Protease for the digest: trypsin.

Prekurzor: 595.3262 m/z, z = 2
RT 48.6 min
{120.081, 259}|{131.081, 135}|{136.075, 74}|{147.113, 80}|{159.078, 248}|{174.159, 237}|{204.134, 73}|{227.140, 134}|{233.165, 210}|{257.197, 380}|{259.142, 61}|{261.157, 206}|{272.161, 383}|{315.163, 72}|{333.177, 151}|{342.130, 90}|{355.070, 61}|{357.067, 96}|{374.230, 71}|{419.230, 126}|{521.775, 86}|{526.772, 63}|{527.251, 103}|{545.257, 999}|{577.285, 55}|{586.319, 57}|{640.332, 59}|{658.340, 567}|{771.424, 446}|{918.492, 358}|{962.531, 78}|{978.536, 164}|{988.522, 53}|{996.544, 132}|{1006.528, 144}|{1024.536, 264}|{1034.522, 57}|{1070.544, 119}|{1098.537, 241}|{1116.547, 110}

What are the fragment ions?
y1 +K	147.113
y2 +G	204.134
y3 +E	333.177
y5 +PD	545.257
y6 +L	658.340
y7 +I	771.424
y8 +F	918.492
b2 +SA	159.078
b3 +L	272.161
b4 +F	419.230
y3-H2O	315.163
y5-H2O	527.251
y6-H2O	640.332
a2	131.081
precursor-H2O++	586.319
internal PDE	342.130
immonium F	120.081

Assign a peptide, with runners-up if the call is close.
SALFILPDEGK 99%

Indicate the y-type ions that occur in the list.
y1, y2, y3, y5, y6, y7 and y8.

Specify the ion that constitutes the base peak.
What appears at m/z 545.257 is y5, namely the last 5 residues (PDEGK), charge 1+.

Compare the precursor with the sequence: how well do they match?
Calc. m/z 595.3268, error -1.0 ppm.

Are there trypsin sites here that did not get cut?
None were missed.